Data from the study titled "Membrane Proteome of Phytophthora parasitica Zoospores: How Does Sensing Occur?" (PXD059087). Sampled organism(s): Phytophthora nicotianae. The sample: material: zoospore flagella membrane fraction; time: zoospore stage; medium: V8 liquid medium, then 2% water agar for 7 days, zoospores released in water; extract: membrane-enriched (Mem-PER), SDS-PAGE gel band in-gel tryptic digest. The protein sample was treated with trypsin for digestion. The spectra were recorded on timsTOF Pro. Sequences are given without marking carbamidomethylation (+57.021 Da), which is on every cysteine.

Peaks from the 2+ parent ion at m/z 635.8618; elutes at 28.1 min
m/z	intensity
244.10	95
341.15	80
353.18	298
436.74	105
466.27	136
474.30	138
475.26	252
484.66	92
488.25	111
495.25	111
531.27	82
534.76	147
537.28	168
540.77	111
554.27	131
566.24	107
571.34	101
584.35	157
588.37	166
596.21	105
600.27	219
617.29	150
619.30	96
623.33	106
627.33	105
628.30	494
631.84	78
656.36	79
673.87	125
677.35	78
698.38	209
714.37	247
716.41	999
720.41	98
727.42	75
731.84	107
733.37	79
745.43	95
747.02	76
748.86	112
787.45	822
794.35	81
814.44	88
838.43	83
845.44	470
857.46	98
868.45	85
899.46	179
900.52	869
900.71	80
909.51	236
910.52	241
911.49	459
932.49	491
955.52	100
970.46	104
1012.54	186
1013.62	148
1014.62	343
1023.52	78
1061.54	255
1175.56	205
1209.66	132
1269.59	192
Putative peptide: EQILAQIGSVGR (0.99)
Modifications: none
Elemental formula: C54H95N17O18
Calculated monoisotopic mass: 1269.7041 Da
Matched intensity: 31%
Assigned peaks:
- 353.18: b3-H2O
- 466.27: b4-H2O
- 475.26: y5
- 571.34: y11^2
- 698.38: y7-H2O
- 716.41: y7
- 787.45: y8
- 900.52: y9
- 1013.62: y10